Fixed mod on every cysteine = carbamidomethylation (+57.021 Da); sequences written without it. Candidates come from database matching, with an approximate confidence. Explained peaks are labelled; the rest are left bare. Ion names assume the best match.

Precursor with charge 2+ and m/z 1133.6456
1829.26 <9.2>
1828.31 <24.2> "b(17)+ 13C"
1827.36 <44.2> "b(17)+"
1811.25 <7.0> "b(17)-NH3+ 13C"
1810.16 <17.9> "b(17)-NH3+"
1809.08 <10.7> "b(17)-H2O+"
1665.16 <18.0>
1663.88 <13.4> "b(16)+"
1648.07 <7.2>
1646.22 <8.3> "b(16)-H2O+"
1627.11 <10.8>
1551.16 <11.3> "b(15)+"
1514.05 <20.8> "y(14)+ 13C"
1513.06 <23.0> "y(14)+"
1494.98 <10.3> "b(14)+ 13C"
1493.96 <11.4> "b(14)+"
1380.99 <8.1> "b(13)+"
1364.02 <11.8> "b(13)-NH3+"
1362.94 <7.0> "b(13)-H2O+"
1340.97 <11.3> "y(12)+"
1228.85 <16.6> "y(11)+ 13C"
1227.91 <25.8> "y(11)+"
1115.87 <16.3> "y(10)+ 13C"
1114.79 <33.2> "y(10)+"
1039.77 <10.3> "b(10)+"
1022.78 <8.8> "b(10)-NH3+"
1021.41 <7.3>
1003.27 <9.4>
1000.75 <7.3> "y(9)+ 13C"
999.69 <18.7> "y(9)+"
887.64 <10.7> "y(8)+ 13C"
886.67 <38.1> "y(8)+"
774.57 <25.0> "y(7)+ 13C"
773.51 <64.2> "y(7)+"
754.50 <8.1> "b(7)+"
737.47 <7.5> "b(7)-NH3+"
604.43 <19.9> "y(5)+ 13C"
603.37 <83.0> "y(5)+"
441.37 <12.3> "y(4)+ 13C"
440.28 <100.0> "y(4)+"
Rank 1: ILTANQLGDILDILGLYPPAR
Match confidence: 0.99
Lower-ranked matches: none
Mods: none; Backbone bonds with an ion: 10 of 20; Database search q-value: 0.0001; Source protein: RNA-editing substrate-binding complex 8 protein HEAT repeats domain-containing protein (Tb10.6k15.0150, Q389W4); Organism: Trypanosoma brucei; Neutral mass: 2265.277 Da

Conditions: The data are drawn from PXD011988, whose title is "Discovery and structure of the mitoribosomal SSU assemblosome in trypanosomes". Taxon: Trypanosoma brucei brucei TREU927. Sample details: strain: TREU927; material: affinity-purified mitoribosomal small subunit assembly intermediate. Protease for the digest: trypsin. Instrument | LTQ Orbitrap Elite. The fragment scans are low resolution (about ±0.5 m/z).